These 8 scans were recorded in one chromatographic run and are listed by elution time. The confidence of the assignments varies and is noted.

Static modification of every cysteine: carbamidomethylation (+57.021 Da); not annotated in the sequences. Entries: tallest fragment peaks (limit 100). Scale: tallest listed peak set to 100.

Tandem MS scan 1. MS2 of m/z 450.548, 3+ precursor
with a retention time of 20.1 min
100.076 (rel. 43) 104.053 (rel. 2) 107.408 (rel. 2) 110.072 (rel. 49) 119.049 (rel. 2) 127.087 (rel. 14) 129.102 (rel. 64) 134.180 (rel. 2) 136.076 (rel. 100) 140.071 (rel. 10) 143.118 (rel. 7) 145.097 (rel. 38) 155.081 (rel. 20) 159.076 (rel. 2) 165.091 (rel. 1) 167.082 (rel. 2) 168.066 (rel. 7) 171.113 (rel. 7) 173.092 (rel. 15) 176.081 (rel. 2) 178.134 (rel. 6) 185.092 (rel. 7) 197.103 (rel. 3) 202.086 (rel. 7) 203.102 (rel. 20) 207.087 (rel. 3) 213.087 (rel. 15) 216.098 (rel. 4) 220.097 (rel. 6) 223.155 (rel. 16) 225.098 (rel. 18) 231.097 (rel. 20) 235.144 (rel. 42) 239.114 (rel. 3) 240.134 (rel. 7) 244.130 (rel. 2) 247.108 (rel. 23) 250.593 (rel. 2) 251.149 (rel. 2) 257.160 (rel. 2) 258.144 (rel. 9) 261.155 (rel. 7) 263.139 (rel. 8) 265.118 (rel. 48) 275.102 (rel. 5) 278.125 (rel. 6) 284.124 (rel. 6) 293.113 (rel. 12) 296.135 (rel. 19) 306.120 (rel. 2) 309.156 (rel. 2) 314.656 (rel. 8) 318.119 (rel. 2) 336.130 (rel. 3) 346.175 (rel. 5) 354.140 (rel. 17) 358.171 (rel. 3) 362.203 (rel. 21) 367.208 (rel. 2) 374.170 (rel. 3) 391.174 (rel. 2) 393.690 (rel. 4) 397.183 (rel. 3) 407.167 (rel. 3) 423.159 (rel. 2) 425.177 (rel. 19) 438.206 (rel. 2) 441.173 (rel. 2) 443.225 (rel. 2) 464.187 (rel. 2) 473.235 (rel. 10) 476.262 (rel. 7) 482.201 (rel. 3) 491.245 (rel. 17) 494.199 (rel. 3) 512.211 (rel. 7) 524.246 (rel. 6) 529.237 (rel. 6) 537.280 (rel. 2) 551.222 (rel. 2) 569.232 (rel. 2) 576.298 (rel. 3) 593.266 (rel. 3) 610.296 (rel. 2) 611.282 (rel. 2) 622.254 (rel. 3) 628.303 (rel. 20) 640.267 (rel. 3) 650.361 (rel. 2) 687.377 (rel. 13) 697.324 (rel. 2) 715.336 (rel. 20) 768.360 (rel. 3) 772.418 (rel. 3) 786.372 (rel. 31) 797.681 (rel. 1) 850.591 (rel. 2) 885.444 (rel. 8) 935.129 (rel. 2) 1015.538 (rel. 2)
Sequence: ATEYVASHESQK
Probability correct: 0.99
Molecular formula: C57H88N16O22; Intensity explained: 53%; Order taken from the database: A1-T2, E3-Y4, S10-K12
Peak labels: 362.203 [y3 +SQK], 491.245 [y4 +E], 628.303 [y5 +H], 314.656 [y5^2], 715.336 [y6 +S], 358.171 [y6^2], 786.372 [y7 +A], 393.690 [y7^2], 885.444 [y8 +V], 443.225 [y8^2], 173.092 [b2 +AT], 129.102 [y1-H2O], 257.160 [y2-H2O], 258.144 [y2-NH3], 473.235 [y4-H2O], 610.296 [y5-H2O], 611.282 [y5-NH3], 697.324 [y6-H2O], 768.360 [y7-H2O], 155.081 [b2-H2O], 284.124 [b3-H2O], 529.237 [b10-H2O^2], 593.266 [b11-H2O^2], 145.097 [a2], 278.125 [internal ASH-H2O], 296.135 [internal ASH], 336.130 [internal SHE-H2O], 354.140 [internal SHE], 425.177 [internal ASHE], 441.173 [internal SHES], 482.201 [internal HESQ], 110.072 [imm. H], 136.076 [imm. Y]

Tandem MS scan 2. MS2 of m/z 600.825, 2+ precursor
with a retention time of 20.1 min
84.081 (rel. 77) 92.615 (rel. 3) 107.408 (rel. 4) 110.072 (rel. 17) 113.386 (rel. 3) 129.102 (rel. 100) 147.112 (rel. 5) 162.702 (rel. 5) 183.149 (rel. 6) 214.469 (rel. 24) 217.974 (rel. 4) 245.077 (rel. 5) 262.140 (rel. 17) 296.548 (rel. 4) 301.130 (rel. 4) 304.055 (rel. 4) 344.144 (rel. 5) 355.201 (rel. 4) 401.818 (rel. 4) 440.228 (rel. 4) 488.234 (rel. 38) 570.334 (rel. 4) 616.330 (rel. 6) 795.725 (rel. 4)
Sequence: KVEDIKPEDK
Probability correct: 0.90
Molecular formula: C52H89N13O19; Intensity explained: 70%; Order taken from the database: K1-I5, P7-E8
Peak labels: 147.112 [y1 +K], 262.140 [y2 +D], 488.234 [y4 +PE], 616.330 [y5 +K], 129.102 [y1-H2O], 84.081 [imm. K-NH3]

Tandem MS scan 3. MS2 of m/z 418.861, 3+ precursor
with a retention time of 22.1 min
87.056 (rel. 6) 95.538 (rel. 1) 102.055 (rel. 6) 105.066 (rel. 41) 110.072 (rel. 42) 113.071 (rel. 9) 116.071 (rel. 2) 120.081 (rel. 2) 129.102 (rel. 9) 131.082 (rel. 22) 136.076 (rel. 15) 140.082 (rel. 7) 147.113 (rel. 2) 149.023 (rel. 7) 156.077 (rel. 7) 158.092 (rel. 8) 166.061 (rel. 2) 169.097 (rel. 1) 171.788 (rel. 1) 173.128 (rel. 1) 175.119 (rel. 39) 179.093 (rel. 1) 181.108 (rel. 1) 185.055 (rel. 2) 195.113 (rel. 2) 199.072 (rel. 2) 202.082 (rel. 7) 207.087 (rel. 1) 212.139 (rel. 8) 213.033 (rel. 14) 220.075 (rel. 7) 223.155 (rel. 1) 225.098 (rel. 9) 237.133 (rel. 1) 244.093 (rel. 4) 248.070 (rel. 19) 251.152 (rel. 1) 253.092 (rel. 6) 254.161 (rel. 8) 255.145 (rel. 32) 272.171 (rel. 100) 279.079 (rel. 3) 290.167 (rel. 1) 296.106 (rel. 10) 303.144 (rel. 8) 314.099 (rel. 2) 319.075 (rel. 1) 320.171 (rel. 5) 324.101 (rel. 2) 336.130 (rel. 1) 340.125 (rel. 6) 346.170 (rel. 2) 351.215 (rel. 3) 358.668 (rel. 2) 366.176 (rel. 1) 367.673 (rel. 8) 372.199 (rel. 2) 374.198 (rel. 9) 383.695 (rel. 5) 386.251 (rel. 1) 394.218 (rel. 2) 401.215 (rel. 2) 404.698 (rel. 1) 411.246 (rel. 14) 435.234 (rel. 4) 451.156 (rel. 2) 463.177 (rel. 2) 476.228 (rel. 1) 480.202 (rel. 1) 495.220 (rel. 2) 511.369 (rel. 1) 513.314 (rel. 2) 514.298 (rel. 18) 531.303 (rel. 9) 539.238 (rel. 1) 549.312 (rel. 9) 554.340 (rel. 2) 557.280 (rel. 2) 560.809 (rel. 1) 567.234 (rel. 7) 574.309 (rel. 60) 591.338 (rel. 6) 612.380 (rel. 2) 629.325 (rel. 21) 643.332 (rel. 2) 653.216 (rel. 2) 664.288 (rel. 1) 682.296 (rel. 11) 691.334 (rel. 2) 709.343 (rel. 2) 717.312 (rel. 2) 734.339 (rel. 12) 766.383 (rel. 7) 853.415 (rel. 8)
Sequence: ASNESHDLEPR
Probability correct: 0.99
Molecular formula: C50H79N17O21; Intensity explained: 48%; Order taken from the database: A1-E4
Peak labels: 175.119 [y1 +R], 272.171 [y2 +P], 401.215 [y3 +E], 514.298 [y4 +L], 629.325 [y5 +D], 766.383 [y6 +H], 383.695 [y6^2], 853.415 [y7 +S], 158.092 [y1-NH3], 254.161 [y2-H2O], 255.145 [y2-NH3], 131.082 [a2], 202.082 [internal SN], 207.087 [internal SH-H2O], 225.098 [internal SH], 244.093 [internal NE], 253.092 [internal HD], 340.125 [internal SHD], 366.176 [internal HDL], 495.220 [internal HDLE], 87.056 [imm. N], 102.055 [imm. E], 110.072 [imm. H]

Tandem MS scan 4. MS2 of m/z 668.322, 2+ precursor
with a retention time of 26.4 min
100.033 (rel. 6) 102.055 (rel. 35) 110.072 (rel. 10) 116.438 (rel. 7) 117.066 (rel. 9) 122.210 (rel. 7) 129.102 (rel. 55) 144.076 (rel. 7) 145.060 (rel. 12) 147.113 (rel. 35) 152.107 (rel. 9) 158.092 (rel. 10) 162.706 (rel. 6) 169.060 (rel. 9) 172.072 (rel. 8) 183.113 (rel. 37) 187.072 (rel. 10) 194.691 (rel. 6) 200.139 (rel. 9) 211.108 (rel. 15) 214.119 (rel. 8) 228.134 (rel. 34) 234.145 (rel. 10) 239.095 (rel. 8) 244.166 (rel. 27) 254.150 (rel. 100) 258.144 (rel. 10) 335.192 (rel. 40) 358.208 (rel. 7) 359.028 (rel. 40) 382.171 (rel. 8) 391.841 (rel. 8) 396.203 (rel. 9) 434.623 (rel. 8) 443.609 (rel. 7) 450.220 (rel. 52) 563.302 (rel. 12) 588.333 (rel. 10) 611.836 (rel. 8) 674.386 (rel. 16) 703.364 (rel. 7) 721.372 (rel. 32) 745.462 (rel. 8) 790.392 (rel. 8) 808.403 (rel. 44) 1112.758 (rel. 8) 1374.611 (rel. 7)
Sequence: LNNGESGTIDTSK
Probability correct: 0.99
Molecular formula: C53H90N16O24; Intensity explained: 47%; Order taken from the database: L1-N2, N3-E5, G7-T8
Peak labels: 147.113 [y1 +K], 234.145 [y2 +S], 335.192 [y3 +T], 450.220 [y4 +D], 563.302 [y5 +I], 721.372 [y7 +GT], 808.403 [y8 +S], 228.134 [b2 +LN], 129.102 [y1-H2O], 703.364 [y7-H2O], 790.392 [y8-H2O], 211.108 [b2-NH3], 382.171 [b4-NH3], 200.139 [a2], 102.055 [imm. E]

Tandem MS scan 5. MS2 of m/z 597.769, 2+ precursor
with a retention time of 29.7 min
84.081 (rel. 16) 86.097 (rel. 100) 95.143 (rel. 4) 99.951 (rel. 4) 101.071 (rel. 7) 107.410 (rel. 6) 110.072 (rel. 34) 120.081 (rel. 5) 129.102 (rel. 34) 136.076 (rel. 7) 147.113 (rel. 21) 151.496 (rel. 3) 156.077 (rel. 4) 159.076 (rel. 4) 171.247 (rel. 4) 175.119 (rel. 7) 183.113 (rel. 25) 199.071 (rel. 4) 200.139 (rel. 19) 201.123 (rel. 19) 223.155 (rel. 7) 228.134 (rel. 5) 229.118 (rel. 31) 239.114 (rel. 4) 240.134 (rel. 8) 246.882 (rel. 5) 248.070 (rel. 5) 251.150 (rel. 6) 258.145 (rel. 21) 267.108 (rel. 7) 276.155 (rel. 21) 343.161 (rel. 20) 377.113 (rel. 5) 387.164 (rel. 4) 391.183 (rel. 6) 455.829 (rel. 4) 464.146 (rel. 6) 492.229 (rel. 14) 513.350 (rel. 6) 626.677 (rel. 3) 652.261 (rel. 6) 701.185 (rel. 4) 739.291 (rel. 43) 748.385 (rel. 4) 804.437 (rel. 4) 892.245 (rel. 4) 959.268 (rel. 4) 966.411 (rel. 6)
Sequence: LDNISCTDEK
Probability correct: 0.99
Molecular formula: C47H79N13O21S; Intensity explained: 67%; Order taken from the database: L1-D2
Peak labels: 147.113 [y1 +K], 276.155 [y2 +E], 391.183 [y3 +D], 492.229 [y4 +T], 652.261 [y5 +C], 739.291 [y6 +S], 966.411 [y8 +NI], 229.118 [b2 +LD], 343.161 [b3 +N], 129.102 [y1-H2O], 258.145 [y2-H2O], 201.123 [a2], 200.139 [internal NI-CO], 228.134 [internal NI], 248.070 [internal SC], 377.113 [internal CTD], 464.146 [internal SCTD], 84.081 [imm. K-NH3], 86.097 [imm. L/I]

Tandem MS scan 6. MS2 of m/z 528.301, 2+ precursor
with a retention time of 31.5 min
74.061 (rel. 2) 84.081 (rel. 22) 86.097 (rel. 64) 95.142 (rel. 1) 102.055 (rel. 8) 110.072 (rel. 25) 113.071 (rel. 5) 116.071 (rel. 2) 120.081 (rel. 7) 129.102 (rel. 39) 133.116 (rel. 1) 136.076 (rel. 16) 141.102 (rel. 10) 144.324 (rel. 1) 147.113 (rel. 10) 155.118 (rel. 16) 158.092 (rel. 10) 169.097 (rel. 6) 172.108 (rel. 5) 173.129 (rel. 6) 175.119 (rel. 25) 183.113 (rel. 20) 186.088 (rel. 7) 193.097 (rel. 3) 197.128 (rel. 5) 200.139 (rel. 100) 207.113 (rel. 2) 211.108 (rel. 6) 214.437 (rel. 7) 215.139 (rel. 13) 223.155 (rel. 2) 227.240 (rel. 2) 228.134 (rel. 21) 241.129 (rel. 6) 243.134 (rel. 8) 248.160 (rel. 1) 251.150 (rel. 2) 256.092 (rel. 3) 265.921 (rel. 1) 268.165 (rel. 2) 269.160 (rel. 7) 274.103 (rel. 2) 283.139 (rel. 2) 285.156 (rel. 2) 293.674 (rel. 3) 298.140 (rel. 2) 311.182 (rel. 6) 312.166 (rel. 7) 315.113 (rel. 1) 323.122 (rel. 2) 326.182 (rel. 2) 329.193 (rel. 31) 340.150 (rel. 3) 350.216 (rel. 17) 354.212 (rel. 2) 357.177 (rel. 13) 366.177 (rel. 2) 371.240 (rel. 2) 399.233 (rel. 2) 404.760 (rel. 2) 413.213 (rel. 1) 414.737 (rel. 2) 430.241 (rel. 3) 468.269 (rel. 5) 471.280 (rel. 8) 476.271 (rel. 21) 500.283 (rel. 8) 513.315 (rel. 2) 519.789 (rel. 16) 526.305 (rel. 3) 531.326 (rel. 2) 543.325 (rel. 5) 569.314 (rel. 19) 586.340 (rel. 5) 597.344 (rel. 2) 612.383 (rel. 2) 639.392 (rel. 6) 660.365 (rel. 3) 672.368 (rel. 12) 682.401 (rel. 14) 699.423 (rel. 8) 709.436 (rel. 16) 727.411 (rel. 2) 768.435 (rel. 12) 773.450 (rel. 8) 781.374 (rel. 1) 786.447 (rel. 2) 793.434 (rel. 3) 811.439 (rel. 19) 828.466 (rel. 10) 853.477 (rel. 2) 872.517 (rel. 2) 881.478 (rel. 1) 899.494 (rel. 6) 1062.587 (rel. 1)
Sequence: LNAQAALQAR
Probability correct: 0.80
Peak labels: 175.119 [y1 +R], 828.466 [y8], 414.737 [y8^2], 228.134 [b2 +LN], 881.478 [b9], 158.092 [y1-NH3], 811.439 [y8-NH3], 211.108 [b2-NH3], 200.139 [a2], 519.789 [precursor-NH3^2], 86.097 [imm. L/I]

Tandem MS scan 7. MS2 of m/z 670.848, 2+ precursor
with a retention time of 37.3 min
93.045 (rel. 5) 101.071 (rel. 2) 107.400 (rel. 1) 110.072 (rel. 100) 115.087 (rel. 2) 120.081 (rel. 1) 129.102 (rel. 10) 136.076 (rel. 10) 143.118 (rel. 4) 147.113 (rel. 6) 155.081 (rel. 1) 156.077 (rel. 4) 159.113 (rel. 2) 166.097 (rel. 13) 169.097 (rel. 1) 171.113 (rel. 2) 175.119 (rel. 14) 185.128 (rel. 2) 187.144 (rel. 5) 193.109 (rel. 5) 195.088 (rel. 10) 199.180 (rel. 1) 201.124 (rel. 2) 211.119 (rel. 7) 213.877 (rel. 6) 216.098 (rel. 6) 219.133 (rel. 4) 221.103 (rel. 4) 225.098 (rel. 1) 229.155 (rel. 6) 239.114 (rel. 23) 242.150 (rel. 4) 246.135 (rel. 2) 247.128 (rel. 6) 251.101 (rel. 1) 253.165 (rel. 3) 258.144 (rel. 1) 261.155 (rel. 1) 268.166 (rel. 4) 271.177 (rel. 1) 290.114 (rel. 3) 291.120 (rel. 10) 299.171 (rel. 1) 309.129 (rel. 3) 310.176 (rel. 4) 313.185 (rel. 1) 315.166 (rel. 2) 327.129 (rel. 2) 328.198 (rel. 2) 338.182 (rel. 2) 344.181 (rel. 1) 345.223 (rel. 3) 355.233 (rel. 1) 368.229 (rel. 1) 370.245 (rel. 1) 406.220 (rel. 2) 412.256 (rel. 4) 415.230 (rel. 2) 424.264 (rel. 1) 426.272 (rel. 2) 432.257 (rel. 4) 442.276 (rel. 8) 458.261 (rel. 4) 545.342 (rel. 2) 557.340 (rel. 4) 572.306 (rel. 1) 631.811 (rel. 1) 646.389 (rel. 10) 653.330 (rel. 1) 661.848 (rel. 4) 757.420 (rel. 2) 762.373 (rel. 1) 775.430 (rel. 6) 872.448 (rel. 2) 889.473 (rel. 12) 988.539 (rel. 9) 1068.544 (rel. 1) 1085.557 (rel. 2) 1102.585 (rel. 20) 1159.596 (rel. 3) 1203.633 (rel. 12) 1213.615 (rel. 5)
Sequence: HTNVNETLSGLR
Probability correct: 0.99
Molecular formula: C55H93N19O20; Intensity explained: 58%; Order taken from the database: G10-L11
Peak labels: 175.119 [y1 +R], 345.223 [y3 +GL], 432.257 [y4 +S], 545.342 [y5 +L], 646.389 [y6 +T], 775.430 [y7 +E], 889.473 [y8 +N], 988.539 [y9 +V], 1102.585 [y10 +N], 1203.633 [y11 +T], 239.114 [b2 +HT], 271.177 [y2-NH3], 328.198 [y3-NH3], 415.230 [y4-NH3], 757.420 [y7-H2O], 872.448 [y8-NH3], 1085.557 [y10-NH3], 221.103 [b2-H2O], 211.119 [a2], 661.848 [precursor-H2O^2], 143.118 [internal GL-CO], 171.113 [internal GL], 201.124 [internal LS], 216.098 [internal TN], 258.144 [internal LSG], 315.166 [internal TNV], 344.181 [internal ETL], 110.072 [imm. H]

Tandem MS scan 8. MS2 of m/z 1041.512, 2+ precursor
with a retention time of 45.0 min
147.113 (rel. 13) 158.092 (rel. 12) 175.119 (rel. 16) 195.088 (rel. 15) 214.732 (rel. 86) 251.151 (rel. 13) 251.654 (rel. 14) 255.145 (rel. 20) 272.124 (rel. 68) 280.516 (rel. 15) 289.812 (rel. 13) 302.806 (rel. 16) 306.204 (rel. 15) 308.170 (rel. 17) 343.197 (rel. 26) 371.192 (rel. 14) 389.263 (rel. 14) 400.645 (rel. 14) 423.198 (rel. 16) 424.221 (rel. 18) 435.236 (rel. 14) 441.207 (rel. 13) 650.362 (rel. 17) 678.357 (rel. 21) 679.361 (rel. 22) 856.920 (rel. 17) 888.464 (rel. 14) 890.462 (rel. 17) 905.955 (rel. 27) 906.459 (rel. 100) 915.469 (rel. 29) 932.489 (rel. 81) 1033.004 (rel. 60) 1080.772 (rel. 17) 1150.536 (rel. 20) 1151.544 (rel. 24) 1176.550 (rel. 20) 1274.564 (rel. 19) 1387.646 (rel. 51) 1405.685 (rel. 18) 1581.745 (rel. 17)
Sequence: VGDVLGHLDEDTATSSGRPR
Probability correct: 0.90
Molecular formula: C85H140N28O33; Intensity explained: 66%; Order taken from the database: V1-D3, L5-H7, L8-D9, E10-D11, T12-P19
Peak labels: 175.119 [y1 +R], 932.489 [y9], 1176.550 [y11 +ED], 905.955 [y17^2], 272.124 [b3 +VGD], 371.192 [b4 +V], 678.357 [b7 +LGH], 906.459 [b9 +LD], 1150.536 [b11 +ED], 158.092 [y1-NH3], 255.145 [y2-NH3], 915.469 [y9-NH3], 1274.564 [y12-NH3], 1387.646 [y13-NH3], 888.464 [b9-H2O], 343.197 [a4], 650.362 [a7], 1033.004 [precursor-NH3^2], 195.088 [internal GH], 251.151 [internal HL], 308.170 [internal LGH], 423.198 [internal GHLD], 1151.544 [b11 M+1]

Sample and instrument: The sample was prepared from Saccharomyces cerevisiae. Baker's yeast strains (wild type, RPN4 deletion, and reduced-proteasome PRE1 promoter mutant) were exposed briefly to ethanol. The proteomes were compared to see how the ubiquitin-proteasome system and Rpn4 shape the ethanol stress response. Cleaved with trypsin. The spectra were recorded on Q Exactive HF.